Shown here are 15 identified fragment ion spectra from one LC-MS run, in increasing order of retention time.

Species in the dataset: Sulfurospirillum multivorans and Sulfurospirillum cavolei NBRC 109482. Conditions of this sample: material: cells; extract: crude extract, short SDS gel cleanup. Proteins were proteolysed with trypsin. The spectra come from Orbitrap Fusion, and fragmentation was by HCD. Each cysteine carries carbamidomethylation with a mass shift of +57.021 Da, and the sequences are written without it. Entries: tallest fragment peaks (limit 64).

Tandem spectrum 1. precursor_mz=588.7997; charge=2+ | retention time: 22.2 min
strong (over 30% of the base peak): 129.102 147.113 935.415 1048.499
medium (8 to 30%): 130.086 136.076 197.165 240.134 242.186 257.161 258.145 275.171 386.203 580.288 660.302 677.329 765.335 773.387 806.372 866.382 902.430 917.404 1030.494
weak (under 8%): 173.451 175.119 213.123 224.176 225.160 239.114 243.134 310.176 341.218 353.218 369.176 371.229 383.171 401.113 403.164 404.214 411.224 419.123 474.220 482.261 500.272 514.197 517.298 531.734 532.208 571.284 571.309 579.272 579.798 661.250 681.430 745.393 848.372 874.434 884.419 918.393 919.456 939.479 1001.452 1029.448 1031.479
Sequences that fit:
1) KLEECLEQK, near certain
Monoisotopic mass: 1175.5856 Da; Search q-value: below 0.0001
Peak identities:
y1-H2O: 129.102
y1-NH3: 130.086
y1: 147.113
b2-H2O: 224.176
b2-NH3: 225.160
b2: 242.186
internal-LE: 243.134
y2-H2O: 257.161
y2-NH3: 258.145
y2: 275.171
b3-H2O: 353.218
b3: 371.229
y3-H2O: 386.203
internal-EEC-H2O: 401.113
internal-ECL: 403.164
y3: 404.214
internal-EEC: 419.123
b4-H2O: 482.261
b4: 500.272
y4: 517.298
internal-LEEC: 532.208
precursor-H2O++: 579.798
precursor-NH3++: 580.288
b5: 660.302
y5: 677.329
a6: 745.393
b6: 773.387
y6: 806.372
a7: 874.434
b7-H2O: 884.419
b7: 902.430
y7-H2O: 917.404
y7-NH3: 918.393
y7: 935.415
b8: 1030.494
y8-NH3: 1031.479
y8: 1048.499

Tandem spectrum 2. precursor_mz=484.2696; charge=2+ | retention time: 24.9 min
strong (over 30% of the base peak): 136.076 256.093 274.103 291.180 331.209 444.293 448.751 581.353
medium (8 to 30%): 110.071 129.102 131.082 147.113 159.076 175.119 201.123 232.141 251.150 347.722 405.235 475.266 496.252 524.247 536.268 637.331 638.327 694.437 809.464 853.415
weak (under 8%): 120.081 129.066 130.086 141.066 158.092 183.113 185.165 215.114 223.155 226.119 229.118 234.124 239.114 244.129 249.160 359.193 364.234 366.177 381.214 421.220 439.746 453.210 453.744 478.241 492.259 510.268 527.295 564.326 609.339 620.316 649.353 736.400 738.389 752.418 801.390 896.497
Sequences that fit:
1) ASDLHLVGR, near certain
Monoisotopic mass: 966.5247 Da; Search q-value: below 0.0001
Peak identities:
imm. H: 110.071
a2: 131.082
b2-H2O: 141.066
y1-NH3: 158.092
b2: 159.076
y1: 175.119
internal-DL-CO: 201.123
y2-NH3: 215.114
internal-LH-CO: 223.155
internal-DL: 229.118
y2: 232.141
internal-LH: 251.150
b3-H2O: 256.093
b3: 274.103
y5++: 291.180
y3: 331.209
y6++: 347.722
internal-LHL: 364.234
internal-DLH: 366.177
y7++: 405.235
y8-H2O++: 439.746
y4: 444.293
y8++: 448.751
internal-SDLH: 453.210
precursor-H2O++: 475.266
a5: 496.252
b5: 524.247
y5-NH3: 564.326
y5: 581.353
a6: 609.339
b6: 637.331
y6: 694.437
b7: 736.400
y7: 809.464
y8: 896.497

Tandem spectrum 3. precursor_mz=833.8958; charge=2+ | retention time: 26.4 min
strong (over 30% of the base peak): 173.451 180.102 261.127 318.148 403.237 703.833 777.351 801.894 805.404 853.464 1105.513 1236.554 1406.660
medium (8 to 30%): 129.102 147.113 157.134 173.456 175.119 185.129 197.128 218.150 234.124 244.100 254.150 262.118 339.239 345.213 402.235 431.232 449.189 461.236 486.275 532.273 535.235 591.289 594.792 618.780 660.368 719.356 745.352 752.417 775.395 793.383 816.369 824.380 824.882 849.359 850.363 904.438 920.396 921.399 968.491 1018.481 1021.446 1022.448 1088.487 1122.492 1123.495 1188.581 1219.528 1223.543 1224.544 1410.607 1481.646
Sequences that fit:
1) IM(+15.99)GLMSNEDKANEAK, near certain
Monoisotopic mass: 1665.7702 Da; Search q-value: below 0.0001
Peak identities:
y1-H2O: 129.102
y1: 147.113
b2-CH4SO: 197.128
y2: 218.150
b3-CH4SO: 254.150
b2: 261.127
b3: 318.148
a4: 403.237
b4: 431.232
internal-M(+15.99)GLM: 449.189
y4: 461.236
y5: 532.273
y11++: 618.780
y6: 660.368
y13++: 703.833
y14-CH4SO++: 745.352
y7: 775.395
y14++: 777.351
precursor-CH4SO++: 801.894
precursor-H2O++: 824.882
y8: 904.438
y9: 1018.481
y10-NH3: 1088.487
y10: 1105.513
y11-NH3: 1219.528
y11: 1236.554
y13: 1406.660

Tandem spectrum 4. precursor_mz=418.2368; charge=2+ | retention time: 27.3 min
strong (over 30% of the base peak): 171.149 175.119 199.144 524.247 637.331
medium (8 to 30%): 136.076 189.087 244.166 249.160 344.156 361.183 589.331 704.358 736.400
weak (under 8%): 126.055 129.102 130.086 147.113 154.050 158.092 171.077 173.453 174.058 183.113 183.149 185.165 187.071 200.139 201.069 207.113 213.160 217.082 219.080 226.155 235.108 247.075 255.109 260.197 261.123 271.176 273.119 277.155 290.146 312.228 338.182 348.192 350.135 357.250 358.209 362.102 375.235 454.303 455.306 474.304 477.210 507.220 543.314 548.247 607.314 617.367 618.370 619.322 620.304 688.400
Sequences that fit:
1) VVLYADR, near certain
Monoisotopic mass: 834.4600 Da; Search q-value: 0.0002
Peak identities:
imm. Y: 136.076
y1-NH3: 158.092
a2: 171.149
y1: 175.119
internal-VL-CO: 185.165
internal-AD: 187.071
b2: 199.144
internal-YA-CO: 207.113
internal-VL: 213.160
internal-YA: 235.108
internal-LY-CO: 249.160
y2-NH3: 273.119
internal-LY: 277.155
y2: 290.146
b3: 312.228
y3-NH3: 344.156
internal-LYA: 348.192
internal-YAD: 350.135
y3: 361.183
y4-NH3: 507.220
y4: 524.247
y5-H2O: 619.322
y5-NH3: 620.304
y5: 637.331
y6: 736.400
Probably co-isolated: MDDVSLR (2+, m/z 418.20): b2 247.075, b3 362.102, y3 375.235, y4 474.304, y5 589.331, y6 704.358

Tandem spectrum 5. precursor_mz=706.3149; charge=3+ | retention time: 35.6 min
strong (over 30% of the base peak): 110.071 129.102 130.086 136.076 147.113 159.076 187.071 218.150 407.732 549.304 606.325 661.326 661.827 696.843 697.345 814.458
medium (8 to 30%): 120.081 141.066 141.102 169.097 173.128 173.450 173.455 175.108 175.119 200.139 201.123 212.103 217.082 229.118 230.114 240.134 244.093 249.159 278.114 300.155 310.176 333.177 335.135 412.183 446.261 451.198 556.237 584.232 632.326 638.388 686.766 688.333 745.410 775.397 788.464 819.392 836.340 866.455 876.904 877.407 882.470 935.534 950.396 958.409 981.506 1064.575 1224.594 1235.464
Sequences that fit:
1) TTDEHMDYNQHLADIDAK, very likely
Monoisotopic mass: 2115.9167 Da; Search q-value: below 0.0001
Peak identities:
imm. H: 110.071
y1-H2O: 129.102
y1-NH3: 130.086
imm. Y: 136.076
y1: 147.113
a2: 175.108
y2-H2O: 200.139
y2-NH3: 201.123
y2: 218.150
internal-LAD: 300.155
y3: 333.177
y4: 446.261
a5: 556.237
b5: 584.232
y6: 632.326
b11++: 686.766
y7: 745.410
b14++: 836.340
y8: 882.470
b16++: 950.396
b10: 1235.464

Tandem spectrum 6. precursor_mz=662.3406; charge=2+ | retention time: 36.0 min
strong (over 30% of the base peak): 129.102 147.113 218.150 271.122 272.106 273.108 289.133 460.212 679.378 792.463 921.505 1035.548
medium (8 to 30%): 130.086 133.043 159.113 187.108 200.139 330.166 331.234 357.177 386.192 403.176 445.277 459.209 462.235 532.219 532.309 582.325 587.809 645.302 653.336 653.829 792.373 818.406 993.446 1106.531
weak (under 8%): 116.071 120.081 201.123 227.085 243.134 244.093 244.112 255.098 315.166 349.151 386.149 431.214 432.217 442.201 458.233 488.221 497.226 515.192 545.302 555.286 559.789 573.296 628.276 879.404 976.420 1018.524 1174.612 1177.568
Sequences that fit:
1) CKNEIFSNIAK, near certain
Monoisotopic mass: 1322.6653 Da; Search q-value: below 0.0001
Peak identities:
imm. F: 120.081
y1-H2O: 129.102
y1-NH3: 130.086
a1: 133.043
y1: 147.113
y2-H2O: 200.139
y2-NH3: 201.123
y2: 218.150
internal-EI: 243.134
internal-NE: 244.093
b2-H2O: 271.122
b2-NH3: 272.106
b2: 289.133
internal-SNI: 315.166
y3: 331.234
internal-FSN: 349.151
internal-NEI: 357.177
b3-NH3: 386.149
b3: 403.176
y4: 445.277
internal-IFSN: 462.235
b8-H2O++: 488.221
b8++: 497.226
b4-NH3: 515.192
b4: 532.219
y5: 532.309
y10++: 582.325
b5-NH3: 628.276
b5: 645.302
precursor-H2O++: 653.336
precursor-NH3++: 653.829
y6: 679.378
b6: 792.373
y7: 792.463
b7: 879.404
y8: 921.505
b8-NH3: 976.420
b8: 993.446
y9-NH3: 1018.524
y9: 1035.548
b9: 1106.531
b10: 1177.568

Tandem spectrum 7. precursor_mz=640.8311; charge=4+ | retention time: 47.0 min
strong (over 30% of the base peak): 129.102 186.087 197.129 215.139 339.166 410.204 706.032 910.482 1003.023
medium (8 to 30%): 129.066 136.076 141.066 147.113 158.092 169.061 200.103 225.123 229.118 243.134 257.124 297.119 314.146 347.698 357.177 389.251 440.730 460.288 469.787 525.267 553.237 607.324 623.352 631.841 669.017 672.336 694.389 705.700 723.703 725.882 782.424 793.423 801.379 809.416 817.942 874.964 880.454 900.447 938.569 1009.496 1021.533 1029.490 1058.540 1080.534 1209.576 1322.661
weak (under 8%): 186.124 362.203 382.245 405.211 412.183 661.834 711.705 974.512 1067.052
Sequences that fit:
1) EINAQGQANAIKIEAEADAYANKK, near certain
Monoisotopic mass: 2559.2929 Da; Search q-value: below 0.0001
Peak identities:
y1-H2O: 129.102
imm. Y: 136.076
y1: 147.113
internal-NA-CO: 158.092
internal-NA: 186.087
internal-AQ: 200.103
a2: 215.139
b2-H2O: 225.123
b2: 243.134
internal-AQG: 257.124
internal-NAQ: 314.146
b3-H2O: 339.166
y6++: 347.698
b3: 357.177
y3: 389.251
y7++: 405.211
b4-H2O: 410.204
y8++: 440.730
y4: 460.288
y17+++: 607.324
y5: 623.352
y12++: 661.834
y19+++: 669.017
y6: 694.389
y20+++: 711.705
y13++: 725.882
y14++: 782.424
y7: 809.416
y15++: 817.942
y16++: 874.964
y8: 880.454
y17++: 910.482
y18++: 974.512
y19++: 1003.023
y9: 1009.496
y20-NH3++: 1058.540
y20++: 1067.052
y10: 1080.534
y11: 1209.576
y12: 1322.661
Probably co-isolated: GKPVPNAEVEVEFYNTK (3+, m/z 640.99): b2 186.124, y3 362.203, b4 382.245, y4 525.267, y5 672.336, b8 793.423, y6 801.379, y7 900.447, b10 1021.533, y8 1029.490

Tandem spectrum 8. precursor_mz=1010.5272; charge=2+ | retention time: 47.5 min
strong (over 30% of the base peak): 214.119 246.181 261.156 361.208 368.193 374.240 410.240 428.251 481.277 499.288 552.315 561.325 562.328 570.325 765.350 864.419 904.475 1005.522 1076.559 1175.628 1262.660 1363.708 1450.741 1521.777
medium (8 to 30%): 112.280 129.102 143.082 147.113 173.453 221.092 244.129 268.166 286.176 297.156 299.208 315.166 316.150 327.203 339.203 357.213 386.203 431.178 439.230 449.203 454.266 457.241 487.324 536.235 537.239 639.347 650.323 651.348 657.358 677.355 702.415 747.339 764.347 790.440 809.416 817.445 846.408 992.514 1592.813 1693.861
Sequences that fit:
1) AAALTAASTSVATSDNTLINK, very likely
Monoisotopic mass: 2019.0484 Da; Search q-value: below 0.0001
Peak identities:
y1-H2O: 129.102
b2: 143.082
y1: 147.113
b3: 214.119
y2-NH3: 244.129
y2: 261.156
internal-ALT-H2O: 268.166
internal-ALT: 286.176
a4: 299.208
b4: 327.203
y3-NH3: 357.213
y3: 374.240
b5-H2O: 410.240
b5: 428.251
b6-H2O: 481.277
y4: 487.324
b6: 499.288
b7-H2O: 552.315
b7: 570.325
b8-H2O: 639.347
b8: 657.358
y6: 702.415
y7: 817.445
y8: 904.475
y9: 1005.522
y10: 1076.559
y11: 1175.628
y12: 1262.660
y13: 1363.708
y14: 1450.741
y15: 1521.777
y16: 1592.813
y17: 1693.861

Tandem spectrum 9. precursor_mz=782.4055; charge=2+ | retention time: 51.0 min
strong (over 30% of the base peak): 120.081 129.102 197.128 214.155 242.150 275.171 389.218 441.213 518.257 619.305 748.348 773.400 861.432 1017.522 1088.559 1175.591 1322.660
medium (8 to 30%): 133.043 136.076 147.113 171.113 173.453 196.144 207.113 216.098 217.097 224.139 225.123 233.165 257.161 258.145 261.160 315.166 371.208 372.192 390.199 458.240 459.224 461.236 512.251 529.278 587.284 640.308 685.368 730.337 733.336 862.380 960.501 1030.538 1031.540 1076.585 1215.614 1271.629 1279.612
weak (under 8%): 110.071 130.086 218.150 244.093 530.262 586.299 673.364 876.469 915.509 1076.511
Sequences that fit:
1) QLFSAGVIETGADQK, near certain
Monoisotopic mass: 1562.7940 Da; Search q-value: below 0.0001
Peak identities:
imm. F: 120.081
y1-H2O: 129.102
y1-NH3: 130.086
y1: 147.113
a2: 214.155
internal-SAG: 216.098
b2-H2O: 224.139
b2-NH3: 225.123
internal-LF-CO: 233.165
b2: 242.150
internal-DQ: 244.093
y2-H2O: 257.161
y2-NH3: 258.145
internal-LF: 261.160
y2: 275.171
internal-SAGV: 315.166
b3-H2O: 371.208
b3-NH3: 372.192
b3: 389.218
y3: 390.199
b4-H2O: 458.240
b4-NH3: 459.224
y4: 461.236
y5: 518.257
b5-H2O: 529.278
b5-NH3: 530.262
b6-H2O: 586.299
b6-NH3: 587.284
y6: 619.305
b7-H2O: 685.368
y7-H2O: 730.337
y7: 748.348
precursor-H2O++: 773.400
y8: 861.432
y9: 960.501
y10: 1017.522
y11: 1088.559
y12: 1175.591
b13-H2O: 1271.629
y13: 1322.660

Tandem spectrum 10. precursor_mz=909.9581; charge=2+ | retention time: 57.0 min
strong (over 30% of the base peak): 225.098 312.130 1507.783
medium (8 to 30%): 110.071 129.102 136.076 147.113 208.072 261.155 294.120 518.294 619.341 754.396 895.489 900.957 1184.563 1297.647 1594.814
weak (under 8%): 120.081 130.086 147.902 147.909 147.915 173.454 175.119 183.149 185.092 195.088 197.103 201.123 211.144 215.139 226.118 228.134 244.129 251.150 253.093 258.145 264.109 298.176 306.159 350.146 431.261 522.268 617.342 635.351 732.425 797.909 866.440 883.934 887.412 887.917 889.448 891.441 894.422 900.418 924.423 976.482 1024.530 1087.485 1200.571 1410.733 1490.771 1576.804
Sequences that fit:
1) SHSPILCEYLTSGLNK, near certain
Monoisotopic mass: 1817.8982 Da; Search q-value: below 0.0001
Peak identities:
imm. H: 110.071
y1-H2O: 129.102
y1-NH3: 130.086
imm. Y: 136.076
y1: 147.113
internal-PI-CO: 183.149
internal-SP: 185.092
a2: 197.103
internal-PI: 211.144
internal-LT: 215.139
b2: 225.098
internal-LN: 228.134
y2-NH3: 244.129
internal-SGL: 258.145
y2: 261.155
b3-H2O: 294.120
internal-SPI: 298.176
b3: 312.130
y4: 431.261
y5: 518.294
b5: 522.268
b6-H2O: 617.342
y6: 619.341
b6: 635.351
y7: 732.425
y13++: 754.396
y14++: 797.909
y15++: 866.440
y8: 895.489
precursor-H2O++: 900.957
b8: 924.423
y9: 1024.530
b9: 1087.485
y10: 1184.563
b10: 1200.571
y11: 1297.647
y12: 1410.733
y13: 1507.783
y14-H2O: 1576.804
y14: 1594.814

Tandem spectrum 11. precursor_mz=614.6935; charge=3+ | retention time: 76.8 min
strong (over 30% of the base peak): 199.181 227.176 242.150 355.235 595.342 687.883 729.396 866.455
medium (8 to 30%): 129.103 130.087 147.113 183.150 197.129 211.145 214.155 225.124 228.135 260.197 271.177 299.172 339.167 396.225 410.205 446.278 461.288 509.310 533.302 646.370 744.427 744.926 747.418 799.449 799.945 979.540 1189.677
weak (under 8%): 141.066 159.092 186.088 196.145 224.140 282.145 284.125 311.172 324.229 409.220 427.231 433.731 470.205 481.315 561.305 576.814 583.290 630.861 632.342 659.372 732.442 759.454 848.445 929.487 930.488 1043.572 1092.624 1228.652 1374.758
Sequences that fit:
1) IIQLGGAPLLHPADWLK, near certain
Monoisotopic mass: 1841.0563 Da; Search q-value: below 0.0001
Peak identities:
y1-H2O: 129.103
y1-NH3: 130.087
y1: 147.113
imm. W: 159.092
internal-PL-CO: 183.150
internal-GGA: 186.088
a2: 199.181
internal-PL: 211.145
internal-IQ-CO: 214.155
b2: 227.176
internal-LGG: 228.135
internal-IQ: 242.150
y2: 260.197
internal-PAD: 284.125
internal-QLG: 299.172
internal-PLL: 324.229
b3: 355.235
y7++: 433.731
y3: 446.278
internal-PLLH: 461.288
internal-PADW: 470.205
y4: 561.305
internal-PADWL: 583.290
y10++: 595.342
y11++: 630.861
y5: 632.342
y12++: 659.372
y13++: 687.883
y6: 729.396
b8-H2O: 732.442
y14++: 744.427
y14++ M+1: 744.926
y15-H2O++: 799.449
y15-NH3++: 799.945
y7-H2O: 848.445
y7: 866.455
y8: 979.540
y9: 1092.624
y10: 1189.677
y13: 1374.758

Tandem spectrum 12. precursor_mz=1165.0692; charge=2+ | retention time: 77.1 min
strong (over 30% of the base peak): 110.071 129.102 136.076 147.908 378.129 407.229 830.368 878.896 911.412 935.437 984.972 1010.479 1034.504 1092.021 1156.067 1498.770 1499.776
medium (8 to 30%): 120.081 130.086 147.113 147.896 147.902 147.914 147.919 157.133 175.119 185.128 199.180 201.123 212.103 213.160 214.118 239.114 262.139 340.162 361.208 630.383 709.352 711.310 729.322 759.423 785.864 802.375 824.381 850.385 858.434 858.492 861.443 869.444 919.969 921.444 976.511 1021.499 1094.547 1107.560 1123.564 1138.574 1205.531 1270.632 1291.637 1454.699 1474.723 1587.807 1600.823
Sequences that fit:
1) AIEGANGELGFFIVSDGSGTPYK, near certain
Monoisotopic mass: 2328.1274 Da; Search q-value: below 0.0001
Peak identities:
imm. F: 120.081
y1-H2O: 129.102
y1-NH3: 130.086
imm. Y: 136.076
y1: 147.113
a2: 157.133
b2: 185.128
y3: 407.229
y7: 709.352
y8: 824.381
y9: 911.412
y10: 1010.479
y11: 1123.564
precursor-H2O++: 1156.067
y12: 1270.632
y14: 1474.723
y15: 1587.807

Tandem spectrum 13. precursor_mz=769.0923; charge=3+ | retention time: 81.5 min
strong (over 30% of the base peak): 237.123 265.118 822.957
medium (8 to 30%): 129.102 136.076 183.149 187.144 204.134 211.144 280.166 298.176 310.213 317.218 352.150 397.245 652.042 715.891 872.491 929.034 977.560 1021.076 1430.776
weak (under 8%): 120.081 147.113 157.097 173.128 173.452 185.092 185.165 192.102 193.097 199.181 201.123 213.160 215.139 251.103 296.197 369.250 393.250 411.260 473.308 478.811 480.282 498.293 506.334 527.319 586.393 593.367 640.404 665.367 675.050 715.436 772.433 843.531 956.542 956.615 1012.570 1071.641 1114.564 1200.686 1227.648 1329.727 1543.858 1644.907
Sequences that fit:
1) TYSPLVTITEEDIKELGVIGK, near certain
Monoisotopic mass: 2304.2464 Da; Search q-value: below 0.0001
Peak identities:
y1-H2O: 129.102
imm. Y: 136.076
y1: 147.113
internal-GV: 157.097
internal-VT-CO: 173.128
internal-PL-CO: 183.149
internal-SP: 185.092
internal-LV-CO: 185.165
internal-TI-CO: 187.144
internal-VT: 201.123
y2: 204.134
internal-PL: 211.144
internal-LV: 213.160
internal-TI: 215.139
a2: 237.123
internal-YS: 251.103
b2: 265.118
internal-SPL-H2O: 280.166
internal-SPL: 298.176
internal-PLV: 310.213
y3: 317.218
b3: 352.150
internal-SPLV: 397.245
internal-PLVT: 411.260
y5: 473.308
y9++: 478.811
y10-H2O++: 527.319
y6: 586.393
y18+++: 652.042
y12++: 665.367
y7: 715.436
y13++: 715.891
y14++: 772.433
y15++: 822.957
y8: 843.531
y16++: 872.491
y17++: 929.034
y9: 956.615
y18++: 977.560
y19-NH3++: 1012.570
y19++: 1021.076
y10: 1071.641
y11: 1200.686
y12: 1329.727
y13: 1430.776
y14: 1543.858
y15: 1644.907

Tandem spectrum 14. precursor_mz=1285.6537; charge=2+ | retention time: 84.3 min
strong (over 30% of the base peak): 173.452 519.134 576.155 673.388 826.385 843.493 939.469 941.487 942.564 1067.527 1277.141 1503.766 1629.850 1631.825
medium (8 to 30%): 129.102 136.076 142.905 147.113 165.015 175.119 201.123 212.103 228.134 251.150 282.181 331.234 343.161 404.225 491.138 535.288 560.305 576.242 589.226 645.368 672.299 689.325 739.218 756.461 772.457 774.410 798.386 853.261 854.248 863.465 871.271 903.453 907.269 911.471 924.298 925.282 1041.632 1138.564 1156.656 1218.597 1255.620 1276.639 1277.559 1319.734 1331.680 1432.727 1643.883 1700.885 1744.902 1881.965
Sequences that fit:
1) ANENFLHLQATLSEVEEQISAAR, very likely
Monoisotopic mass: 2569.2772 Da; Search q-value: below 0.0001
Peak identities:
y1: 175.119
y4: 404.225
b5: 576.242
y6: 645.368
b6-NH3: 672.299
b6: 689.325
y7: 774.410
a7: 798.386
b7: 826.385
y8: 903.453
a8: 911.471
b8: 939.469
y17++: 941.487
b9: 1067.527
b10: 1138.564
y11: 1218.597
precursor-H2O++: 1276.639
precursor-NH3++: 1277.141
y12: 1331.680
y13: 1432.727
y14: 1503.766
y15: 1631.825
y16: 1744.902
y17: 1881.965

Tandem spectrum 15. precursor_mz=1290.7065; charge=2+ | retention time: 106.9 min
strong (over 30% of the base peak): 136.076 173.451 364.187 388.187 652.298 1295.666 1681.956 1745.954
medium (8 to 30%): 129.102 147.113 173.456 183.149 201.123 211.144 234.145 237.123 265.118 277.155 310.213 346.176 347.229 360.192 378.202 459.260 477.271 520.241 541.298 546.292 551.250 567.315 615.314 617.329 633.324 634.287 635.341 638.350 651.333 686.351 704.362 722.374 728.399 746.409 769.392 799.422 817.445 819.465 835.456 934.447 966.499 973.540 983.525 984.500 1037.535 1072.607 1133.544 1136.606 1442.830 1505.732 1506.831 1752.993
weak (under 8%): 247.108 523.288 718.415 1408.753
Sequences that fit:
1) SLYISSLAPAAGSLIVAM(+15.99)GIM(+15.99)ELLK, very likely
Monoisotopic mass: 2579.3954 Da; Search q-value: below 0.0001
Peak identities:
y1-H2O: 129.102
imm. Y: 136.076
y1: 147.113
b2: 201.123
b3-H2O: 346.176
b3: 364.187
b4-H2O: 459.260
b4: 477.271
b5-H2O: 546.292
b6-H2O: 633.324
b6: 651.333
b7-H2O: 746.409
b8-H2O: 817.445
y7: 819.465
b8: 835.456
y8: 966.499
y9-CH4SO: 973.540
y9: 1037.535
y10-CH4SO: 1072.607
y10: 1136.606
y14-CH4SO: 1442.830
y14: 1506.831
y17-CH4SO: 1681.956
y17: 1745.954
y18-CH4SO: 1752.993